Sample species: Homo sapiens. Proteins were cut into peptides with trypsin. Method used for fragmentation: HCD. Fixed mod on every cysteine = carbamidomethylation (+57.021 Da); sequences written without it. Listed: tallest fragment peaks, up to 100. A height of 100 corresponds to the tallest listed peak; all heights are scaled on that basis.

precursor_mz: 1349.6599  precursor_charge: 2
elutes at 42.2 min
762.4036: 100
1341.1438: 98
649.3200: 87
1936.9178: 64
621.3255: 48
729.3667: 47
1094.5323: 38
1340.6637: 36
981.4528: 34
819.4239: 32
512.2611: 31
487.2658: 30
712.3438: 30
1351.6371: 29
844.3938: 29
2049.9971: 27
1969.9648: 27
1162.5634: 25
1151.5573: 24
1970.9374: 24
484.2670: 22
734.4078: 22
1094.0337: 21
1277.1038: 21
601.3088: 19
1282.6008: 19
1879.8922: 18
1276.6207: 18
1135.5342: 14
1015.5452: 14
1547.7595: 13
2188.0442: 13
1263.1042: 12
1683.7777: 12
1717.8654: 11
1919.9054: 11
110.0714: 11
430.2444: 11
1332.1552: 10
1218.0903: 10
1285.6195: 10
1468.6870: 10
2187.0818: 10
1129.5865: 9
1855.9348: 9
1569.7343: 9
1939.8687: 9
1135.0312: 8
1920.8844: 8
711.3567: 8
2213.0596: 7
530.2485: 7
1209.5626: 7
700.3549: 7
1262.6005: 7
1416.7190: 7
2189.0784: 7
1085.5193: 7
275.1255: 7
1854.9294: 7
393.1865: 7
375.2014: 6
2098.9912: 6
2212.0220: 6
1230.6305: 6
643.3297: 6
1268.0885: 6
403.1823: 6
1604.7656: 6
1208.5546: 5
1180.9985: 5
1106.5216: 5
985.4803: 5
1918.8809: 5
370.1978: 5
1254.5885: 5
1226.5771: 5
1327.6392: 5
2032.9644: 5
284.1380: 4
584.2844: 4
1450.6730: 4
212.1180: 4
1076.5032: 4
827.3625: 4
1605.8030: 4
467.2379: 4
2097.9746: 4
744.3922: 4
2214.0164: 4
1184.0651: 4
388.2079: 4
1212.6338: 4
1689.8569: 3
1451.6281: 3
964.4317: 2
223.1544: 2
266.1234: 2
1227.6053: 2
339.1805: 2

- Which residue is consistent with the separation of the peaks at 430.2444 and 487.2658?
  The interval measures 57.0214 and matches glycine (G), residue mass 57.0215.

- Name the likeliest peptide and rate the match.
  FVQHHIGPVNTWMGLHDQNGPWK
Confidence: confident

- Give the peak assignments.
  * 110.0714 = imm. H
* 266.1234 = int. QH
* 275.1255 = int. HH
* 284.1380 = int. PW
* 375.2014 = b3
* 388.2079 = int. HHI
* 403.1823 = int. QHH
* 430.2444 = y3
* 484.2670 = a4
* 487.2658 = y4
* 512.2611 = b4
* 584.2844 = y5-NH3
* 601.3088 = y5
* 621.3255 = a5
* 649.3200 = b5
* 700.3549 = b12-NH3^2
* 712.3438 = y6-NH3
* 729.3667 = y6
* 734.4078 = a6
* 744.3922 = b6-H2O
* 762.4036 = b6
* 819.4239 = b7
* 827.3625 = y7-NH3
* 844.3938 = y7
* 964.4317 = y8-NH3
* 981.4528 = y8
* 985.4803 = b17^2
* 1015.5452 = b9
* 1085.5193 = y19-NH3^2
* 1094.0337 = y19^2
* 1094.5323 = y9
* 1106.5216 = b19^2
* 1129.5865 = b10
* 1135.0312 = b20^2
* 1135.5342 = b20^2+i
* 1151.5573 = y10
* 1162.5634 = y20^2
* 1212.6338 = b11-H2O
* 1218.0903 = y21-NH3^2
* 1226.5771 = y21^2
* 1230.6305 = b11
* 1268.0885 = b22-NH3^2
* 1276.6207 = b22^2
* 1282.6008 = y11
* 1340.6637 = precursor-H2O^2
* 1341.1438 = precursor-NH3^2
* 1416.7190 = b12
* 1450.6730 = y12-H2O
* 1451.6281 = y12-NH3
* 1468.6870 = y12
* 1547.7595 = b13
* 1569.7343 = y13
* 1604.7656 = b14
* 1683.7777 = y14
* 1689.8569 = a15
* 1717.8654 = b15
* 1854.9294 = b16
* 1855.9348 = b16+i
* 1879.8922 = y16
* 1918.8809 = y17-H2O
* 1919.9054 = y17-NH3
* 1936.9178 = y17
* 1969.9648 = b17
* 2032.9644 = y18-NH3
* 2049.9971 = y18
* 2097.9746 = b18
* 2098.9912 = b18+i
* 2187.0818 = y19
* 2212.0220 = b19

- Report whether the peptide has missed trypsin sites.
  The peptide contains none.

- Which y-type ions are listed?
  y3, y4, y5, y6, y7, y8, y9, y10, y11, y12, y13, y14, y16, y17, y18, y19, y20 and y21.

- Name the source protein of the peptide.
  Asialoglycoprotein receptor 1 (ASGR1, P07306), residues 200 to 222.